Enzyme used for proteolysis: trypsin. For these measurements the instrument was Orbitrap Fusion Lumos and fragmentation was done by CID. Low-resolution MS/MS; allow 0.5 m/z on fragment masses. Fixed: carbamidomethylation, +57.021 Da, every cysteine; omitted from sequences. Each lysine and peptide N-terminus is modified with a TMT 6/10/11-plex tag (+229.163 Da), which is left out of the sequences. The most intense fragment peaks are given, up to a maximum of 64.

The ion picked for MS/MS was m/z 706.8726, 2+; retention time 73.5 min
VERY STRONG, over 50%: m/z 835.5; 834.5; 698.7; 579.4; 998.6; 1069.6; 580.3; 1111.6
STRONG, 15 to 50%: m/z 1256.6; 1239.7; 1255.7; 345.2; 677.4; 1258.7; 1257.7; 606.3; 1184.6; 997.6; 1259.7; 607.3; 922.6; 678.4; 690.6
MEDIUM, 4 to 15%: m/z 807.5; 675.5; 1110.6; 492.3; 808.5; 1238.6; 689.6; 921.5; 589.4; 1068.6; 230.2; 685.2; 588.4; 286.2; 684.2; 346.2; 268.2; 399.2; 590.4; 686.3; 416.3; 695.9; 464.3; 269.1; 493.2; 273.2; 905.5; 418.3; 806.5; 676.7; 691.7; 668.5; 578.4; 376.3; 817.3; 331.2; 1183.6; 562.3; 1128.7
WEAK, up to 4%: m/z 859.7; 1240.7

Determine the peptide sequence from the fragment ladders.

Taking the precursor at m/z 706.8726 with its charge of 2+, we get a neutral mass of 1411.731 Da.

The y-ion series, read from the C-terminus, with a start of 19.018 (water plus a proton):
y(n) 416.3: +397.3 = a stretch of undetermined residues
y(n) 579.4: +163.1 = Y
y(n) 807.5: +228.1 = a gap, perhaps D + L/I, or E + V, or M + P, or N + N
y(n) 921.5: +114.0 = N
y(n) 1068.6: +147.1 = F
MH+ - last y ion: 344.1 = D with the terminal +229.16

Stepping through the b ions from the N-terminus, beginning from a proton (1.007):
b1 345.2: +344.2 = D with the terminal +229.16
b2 492.3: +147.1 = F
b3 606.3: +114.0 = N
b5 834.5: +228.2 = a gap, perhaps D + L/I, or E + V, or M + P, or N + N
b6 997.6: +163.1 = Y
b7 1110.6: +113.0 = L/I
b8 1238.6: +128.0 = Q
Last b ion to MH+ minus water: 156.1 = R

What the steps support is DFN<228.2>YLQR; they leave the rest open. Read L as L or I.

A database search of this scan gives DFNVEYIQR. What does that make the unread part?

Gap 228.2 -> VE (228.111)
The whole peptide comes to 1411.730 Da, against 1411.731 measured.

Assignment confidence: 99%
Peak assignments: 286.2 y2-NH3 | 345.2 b1 | 416.3 y3 | 464.3 a2 | 492.3 b2 | 493.2 b2 M+1 | 562.3 y4-NH3 | 578.4 a3 | 579.4 y4 | 588.4 b3-H2O | 589.4 b3-NH3 | 606.3 b3 | 806.5 a5 | 807.5 y6 | 834.5 b5 | 921.5 y7 | 997.6 b6 | 1068.6 y8 | 1110.6 b7 | 1238.6 b8